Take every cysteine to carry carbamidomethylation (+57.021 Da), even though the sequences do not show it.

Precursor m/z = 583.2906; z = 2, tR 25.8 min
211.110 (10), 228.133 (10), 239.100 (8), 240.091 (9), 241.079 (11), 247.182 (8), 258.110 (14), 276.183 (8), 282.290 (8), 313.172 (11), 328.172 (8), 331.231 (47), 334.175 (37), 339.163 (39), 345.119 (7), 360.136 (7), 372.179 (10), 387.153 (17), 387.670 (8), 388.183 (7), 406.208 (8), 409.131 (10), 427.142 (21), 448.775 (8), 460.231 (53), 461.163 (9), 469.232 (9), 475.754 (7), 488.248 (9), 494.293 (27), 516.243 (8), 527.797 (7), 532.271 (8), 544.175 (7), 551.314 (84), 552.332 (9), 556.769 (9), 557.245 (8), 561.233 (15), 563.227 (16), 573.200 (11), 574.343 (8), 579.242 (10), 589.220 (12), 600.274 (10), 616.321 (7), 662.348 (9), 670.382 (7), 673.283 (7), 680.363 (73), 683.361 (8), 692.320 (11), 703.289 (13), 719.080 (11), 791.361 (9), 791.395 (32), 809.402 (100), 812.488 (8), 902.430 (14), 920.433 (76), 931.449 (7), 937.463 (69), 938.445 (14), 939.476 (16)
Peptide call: EVQEEGYLAK - high
Modifications: none; Precursor mass error: +0.3 ppm; Bonds covered: 6 of 9; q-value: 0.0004; From protein: Dihydrolipoyllysine-residue acetyltransferase component of pyruvate dehydrogenase complex, mitochondrial (DLAT, P10515); Protein positions: 265-274; Specificity: one end was not made by the enzyme
Ion assignments: {"y3": 331.231, "y4": 494.293, "y5": 551.314, "y6": 680.363, "y7": 809.402, "y8": 937.463, "y8++": 469.232, "y6-H2O": 662.348, "y7-H2O": 791.395, "y8-NH3": 920.433, "y8-H2O++": 460.231, "b2-H2O": 211.110, "b3-H2O": 339.163, "internal VQ": 228.133, "internal GYL": 334.175}

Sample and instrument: Sample from Homo sapiens. Experimental condition: strain: FreeStyle 293-F; material: cells; treatment: glucagon (1-29); dose: 1 µM; time: 10 min. Protease for the digest: trypsin.